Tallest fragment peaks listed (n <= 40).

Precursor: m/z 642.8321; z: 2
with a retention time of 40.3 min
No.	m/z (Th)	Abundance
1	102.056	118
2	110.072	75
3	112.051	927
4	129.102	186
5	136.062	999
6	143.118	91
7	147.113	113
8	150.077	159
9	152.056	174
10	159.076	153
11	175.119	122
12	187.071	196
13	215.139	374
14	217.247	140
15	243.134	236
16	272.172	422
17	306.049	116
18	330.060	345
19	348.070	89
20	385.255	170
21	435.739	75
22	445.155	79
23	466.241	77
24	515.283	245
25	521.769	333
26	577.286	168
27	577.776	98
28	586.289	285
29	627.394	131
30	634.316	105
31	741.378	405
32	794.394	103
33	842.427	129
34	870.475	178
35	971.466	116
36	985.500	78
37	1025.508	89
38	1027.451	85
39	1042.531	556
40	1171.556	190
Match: IEGDNENKLPR
Reliability: 0.99
Other possibilities: none close
Modifications: none
Formula: C53H89N17O20
Monoisotopic mass: 1283.6470 Da
Precursor mass error: +2.1 ppm
Share of listed intensity explained: 43%
Protein: RNA-binding protein FXR1 (Fxr1, Q61584)
Residues: 318-328
Protein's organism: Mus musculus
Precursor neutral mass: 1283.650 Da
Residues the ladder does not order: N5-E6, N7-K8
Fragment matches:
- y9, 1042.531
- y2, 272.172
- a2, 215.139
- y9(2+), 521.769
- y10(2+), 586.289
- b2, 243.134
- y10, 1171.556
- y7, 870.475
- y3, 385.255
- y10-18(2+), 577.286
- y5, 627.394
- y1, 175.119
- imm(E), 102.056
- precursor-17(2+), 634.316
- y10-17(2+), 577.776
- y9-17, 1025.508
- y8, 985.500
- y7(2+), 435.739
Looks chimeric with: DAEETPEPAEAK/2 at m/z 643.79, with y1 147.113, b2 187.071, b4 445.155, y5 515.283, y7 741.378, y8 842.427, y9 971.466

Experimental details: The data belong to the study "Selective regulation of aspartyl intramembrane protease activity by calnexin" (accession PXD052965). The sample material stems from Mus musculus. Experimental condition: material: testis; treatment: immunoprecipitation with anti-SPPL2c beads; extract: 0.5% DDM lysate, on-bead tryptic digest. The peptides result from digestion with trypsin. The instrument used was Q Exactive HF.